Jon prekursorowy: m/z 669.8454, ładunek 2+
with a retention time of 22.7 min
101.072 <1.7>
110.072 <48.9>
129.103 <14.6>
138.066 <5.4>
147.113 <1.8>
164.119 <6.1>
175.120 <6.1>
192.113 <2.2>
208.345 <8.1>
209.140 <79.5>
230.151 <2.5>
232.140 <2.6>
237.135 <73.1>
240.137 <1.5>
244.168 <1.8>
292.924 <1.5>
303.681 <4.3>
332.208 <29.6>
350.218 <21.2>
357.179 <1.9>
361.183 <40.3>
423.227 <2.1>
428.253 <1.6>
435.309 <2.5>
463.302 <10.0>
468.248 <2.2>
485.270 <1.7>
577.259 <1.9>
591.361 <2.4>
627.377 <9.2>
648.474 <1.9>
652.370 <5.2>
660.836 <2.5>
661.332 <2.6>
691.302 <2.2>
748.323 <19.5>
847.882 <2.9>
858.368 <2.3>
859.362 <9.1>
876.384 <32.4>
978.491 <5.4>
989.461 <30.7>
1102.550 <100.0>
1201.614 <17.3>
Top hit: HVLIQGNTDE[Carbamidomethyl]R 0.75 / other 0.25
Peak assignments:
101.072: immonium Q
110.072: immonium H
175.120: y(1)+
209.140: a(2)+
237.135: b(2)+
332.208: b(3)-H2O+
350.218: b(3)+
361.183: y(2)+
435.309: a(4)+
463.302: b(4)+
577.259: y(4)+
591.361: b(5)+
660.836: parent-H2O++
661.332: parent-NH3++
691.302: y(5)+
748.323: y(6)+
858.368: y(7)-H2O+
859.362: y(7)-NH3+
876.384: y(7)+
978.491: b(9)+
989.461: y(8)+
1102.550: y(9)+
1201.614: y(10)+

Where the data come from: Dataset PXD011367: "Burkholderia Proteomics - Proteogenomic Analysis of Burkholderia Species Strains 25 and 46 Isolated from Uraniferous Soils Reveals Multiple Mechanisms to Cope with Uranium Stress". Sampled organism(s): Burkholderia sp. H5.7(2011). Sample details: strain: SRS-46; genome: SAMN08567954; material: cells; treatment: uranyl nitrate; dose: 1000 µM uranium; time: 1 day; medium: 4 M medium with 0.04% yeast extract. Proteins were digested with trypsin. The spectra were recorded on Q Exactive.